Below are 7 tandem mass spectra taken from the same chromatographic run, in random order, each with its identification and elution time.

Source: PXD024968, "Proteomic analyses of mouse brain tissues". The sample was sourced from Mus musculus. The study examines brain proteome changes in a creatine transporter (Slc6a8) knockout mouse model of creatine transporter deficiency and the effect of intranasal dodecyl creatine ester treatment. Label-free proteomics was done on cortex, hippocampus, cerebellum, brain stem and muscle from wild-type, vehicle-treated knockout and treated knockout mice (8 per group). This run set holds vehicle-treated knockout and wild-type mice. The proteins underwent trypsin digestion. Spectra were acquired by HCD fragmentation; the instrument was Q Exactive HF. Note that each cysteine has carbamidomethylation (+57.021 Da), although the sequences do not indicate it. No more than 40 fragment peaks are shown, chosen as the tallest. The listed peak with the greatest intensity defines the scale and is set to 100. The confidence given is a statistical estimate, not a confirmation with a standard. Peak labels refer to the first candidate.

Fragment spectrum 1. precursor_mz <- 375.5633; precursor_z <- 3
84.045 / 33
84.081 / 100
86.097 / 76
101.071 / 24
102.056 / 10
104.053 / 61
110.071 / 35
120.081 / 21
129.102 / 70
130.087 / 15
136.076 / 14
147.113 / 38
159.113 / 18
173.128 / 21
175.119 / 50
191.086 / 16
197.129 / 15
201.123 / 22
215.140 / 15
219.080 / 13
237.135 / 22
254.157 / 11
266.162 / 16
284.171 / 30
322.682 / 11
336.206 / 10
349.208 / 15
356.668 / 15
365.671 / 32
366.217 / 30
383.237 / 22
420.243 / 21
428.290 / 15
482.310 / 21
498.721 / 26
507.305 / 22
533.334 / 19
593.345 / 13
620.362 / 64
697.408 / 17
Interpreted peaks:
147.113	y(1) +K
284.171	y(2) +H
383.237	y(3) +V
482.310	y(4) +V
697.408	y(6) +SQ
349.208	y(6)²⁺
428.290	b(4)
129.102	y(1)-H2O
130.087	y(1)-NH3
266.162	y(2)-H2O
366.217	y(3)-NH3
593.345	y(5)-NH3
336.206	internal VVH
84.045	imm Q-NH3
84.081	imm K-NH3
86.097	imm L/I
101.071	imm Q
110.071	imm H
Assignment: KLSVSQVVHK [secure]
Retention time: 18.3 min

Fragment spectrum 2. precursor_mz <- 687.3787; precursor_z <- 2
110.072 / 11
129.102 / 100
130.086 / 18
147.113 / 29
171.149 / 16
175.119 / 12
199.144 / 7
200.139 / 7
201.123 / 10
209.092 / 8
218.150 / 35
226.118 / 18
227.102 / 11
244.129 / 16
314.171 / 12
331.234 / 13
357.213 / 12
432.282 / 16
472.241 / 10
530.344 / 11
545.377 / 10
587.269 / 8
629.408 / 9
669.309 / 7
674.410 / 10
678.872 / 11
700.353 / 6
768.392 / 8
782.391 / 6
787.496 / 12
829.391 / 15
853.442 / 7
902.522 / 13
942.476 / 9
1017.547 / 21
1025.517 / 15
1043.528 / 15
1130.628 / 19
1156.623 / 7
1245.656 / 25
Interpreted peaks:
147.113	y(1) +K
218.150	y(2) +A
331.234	y(3) +L
432.282	y(4) +T
674.410	y(6) +EL
787.496	y(7) +L
902.522	y(8) +D
1017.547	y(9) +D
1130.628	y(10) +I
1245.656	y(11) +D
244.129	b(2) +KD
357.213	b(3) +I
472.241	b(4) +D
587.269	b(5) +D
700.353	b(6) +L
829.391	b(7) +E
942.476	b(8) +L
1043.528	b(9) +T
1156.623	b(10) +L
129.102	y(1)-H2O
130.086	y(1)-NH3
200.139	y(2)-H2O
201.123	y(2)-NH3
226.118	b(2)-H2O
227.102	b(2)-NH3
1025.517	b(9)-H2O
678.872	precursor-NH3²⁺
Assignment: KDIDDLELTLAK [secure]
Retention time: 53.2 min

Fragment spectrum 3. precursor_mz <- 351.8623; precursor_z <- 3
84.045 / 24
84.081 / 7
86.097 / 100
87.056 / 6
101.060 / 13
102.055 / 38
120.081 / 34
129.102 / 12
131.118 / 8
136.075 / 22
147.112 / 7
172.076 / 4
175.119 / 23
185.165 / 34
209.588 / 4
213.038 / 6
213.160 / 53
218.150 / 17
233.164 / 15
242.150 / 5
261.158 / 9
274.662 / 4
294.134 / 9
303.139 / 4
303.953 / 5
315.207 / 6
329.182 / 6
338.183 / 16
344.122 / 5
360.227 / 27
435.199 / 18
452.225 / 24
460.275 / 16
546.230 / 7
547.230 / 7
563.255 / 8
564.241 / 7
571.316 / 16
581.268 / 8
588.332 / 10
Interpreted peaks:
175.119	y(1) +R
338.183	y(2) +Y
452.225	y(3) +N
581.268	y(4) +E
213.160	b(2) +VI
360.227	b(3) +F
435.199	y(3)-NH3
563.255	y(4)-H2O
564.241	y(4)-NH3
185.165	a(2)
233.164	internal IF-CO
261.158	internal IF
84.045	imm E-H2O
86.097	imm L/I
87.056	imm N
102.055	imm E
120.081	imm F
136.075	imm Y
Assignment: VIFLENYR [secure]
Retention time: 55.9 min

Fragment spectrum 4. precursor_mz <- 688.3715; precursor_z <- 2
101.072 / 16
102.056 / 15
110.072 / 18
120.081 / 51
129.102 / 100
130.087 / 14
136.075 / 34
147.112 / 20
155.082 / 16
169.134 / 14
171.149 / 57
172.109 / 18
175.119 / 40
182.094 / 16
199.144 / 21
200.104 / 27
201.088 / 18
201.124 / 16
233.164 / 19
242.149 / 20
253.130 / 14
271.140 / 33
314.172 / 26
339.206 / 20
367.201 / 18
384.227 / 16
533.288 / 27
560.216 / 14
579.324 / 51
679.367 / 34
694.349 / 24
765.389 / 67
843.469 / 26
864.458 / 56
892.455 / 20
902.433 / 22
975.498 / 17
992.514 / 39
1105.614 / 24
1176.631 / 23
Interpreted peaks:
175.119	y(1) +R
579.324	y(5)
694.349	y(6) +D
765.389	y(7) +A
864.458	y(8) +V
992.514	y(9) +Q
1105.614	y(10) +L
1176.631	y(11) +A
200.104	b(2) +QA
271.140	b(3) +A
384.227	b(4) +L
975.498	y(9)-NH3
182.094	b(2)-H2O
253.130	b(3)-H2O
367.201	b(4)-NH3
101.072	a(1)
172.109	a(2)
679.367	precursor-H2O²⁺
201.124	internal IS
242.149	internal LQ
120.081	imm F
Assignment: QAALQVADGFISR [secure]
Retention time: 60.3 min

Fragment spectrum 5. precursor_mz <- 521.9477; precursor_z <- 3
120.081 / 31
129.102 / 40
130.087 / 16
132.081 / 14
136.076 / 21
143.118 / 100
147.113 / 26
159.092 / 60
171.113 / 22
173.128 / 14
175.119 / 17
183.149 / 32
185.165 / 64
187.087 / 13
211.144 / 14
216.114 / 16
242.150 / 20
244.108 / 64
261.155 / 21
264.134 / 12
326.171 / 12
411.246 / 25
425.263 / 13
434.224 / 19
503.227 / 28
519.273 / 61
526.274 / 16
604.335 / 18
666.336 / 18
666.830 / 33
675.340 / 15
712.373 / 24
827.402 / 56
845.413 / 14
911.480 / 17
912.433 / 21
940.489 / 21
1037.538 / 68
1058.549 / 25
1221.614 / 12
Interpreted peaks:
175.119	y(1) +R
411.246	y(3) +HV
526.274	y(4) +D
712.373	y(6) +SV
827.402	y(7) +D
940.489	y(8) +L
1037.538	y(9) +P
519.273	y(9)²⁺
171.113	b(2) +GI
143.118	a(2)
183.149	internal IP-CO
211.144	internal IP
216.114	internal GW-CO
244.108	internal GW
326.171	internal PLD
159.092	imm W
Assignment: GIGWIPLDSVDHVR [secure]
Retention time: 66.8 min

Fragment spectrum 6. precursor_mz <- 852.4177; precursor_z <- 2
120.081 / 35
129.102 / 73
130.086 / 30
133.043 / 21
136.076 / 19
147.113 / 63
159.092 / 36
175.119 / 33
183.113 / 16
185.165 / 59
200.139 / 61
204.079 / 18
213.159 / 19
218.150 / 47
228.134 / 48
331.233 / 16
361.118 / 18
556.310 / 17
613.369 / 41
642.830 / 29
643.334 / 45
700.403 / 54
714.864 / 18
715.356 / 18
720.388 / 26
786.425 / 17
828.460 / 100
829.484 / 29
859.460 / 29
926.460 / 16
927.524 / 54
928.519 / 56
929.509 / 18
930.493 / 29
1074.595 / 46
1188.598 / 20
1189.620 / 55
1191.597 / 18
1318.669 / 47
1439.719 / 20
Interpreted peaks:
175.119	y(1) +R
613.369	y(5)
700.403	y(6) +S
828.460	y(7) +Q
927.524	y(8) +V
1074.595	y(9) +F
1189.620	y(10) +D
1318.669	y(11) +E
714.864	y(12)-H2O²⁺
715.356	y(12)-NH3²⁺
120.081	imm F
159.092	imm W
928.519	y(8) M+1
Assignment: WAQEDFVQSPELVR [probable]
Retention time: 64.5 min

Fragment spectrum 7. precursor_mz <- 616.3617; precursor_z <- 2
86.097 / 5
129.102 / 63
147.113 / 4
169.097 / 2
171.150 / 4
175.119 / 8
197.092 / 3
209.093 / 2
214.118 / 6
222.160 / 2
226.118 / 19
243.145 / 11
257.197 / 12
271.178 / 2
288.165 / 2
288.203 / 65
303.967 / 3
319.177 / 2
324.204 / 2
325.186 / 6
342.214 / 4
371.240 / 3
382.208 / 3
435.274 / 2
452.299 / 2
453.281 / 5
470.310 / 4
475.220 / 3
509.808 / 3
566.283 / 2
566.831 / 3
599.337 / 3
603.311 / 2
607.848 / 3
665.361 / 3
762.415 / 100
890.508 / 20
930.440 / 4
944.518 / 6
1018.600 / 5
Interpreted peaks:
175.119	y(1) +R
288.203	y(2) +L
665.361	y(5) +VYD
762.415	y(6) +P
890.508	y(7) +K
1018.600	y(8) +K
509.808	y(8)²⁺
566.831	y(9)²⁺ +N
214.118	b(2) +VN
342.214	b(3) +K
470.310	b(4) +K
944.518	b(8)
271.178	y(2)-NH3
197.092	b(2)-NH3
324.204	b(3)-H2O
325.186	b(3)-NH3
452.299	b(4)-H2O
453.281	b(4)-NH3
607.848	precursor-NH3²⁺
243.145	internal NK
257.197	internal KK
371.240	internal NKK
475.220	internal PVYD
86.097	imm L/I
Assignment: VNKKPVYDLR [secure]
Retention time: 17.4 min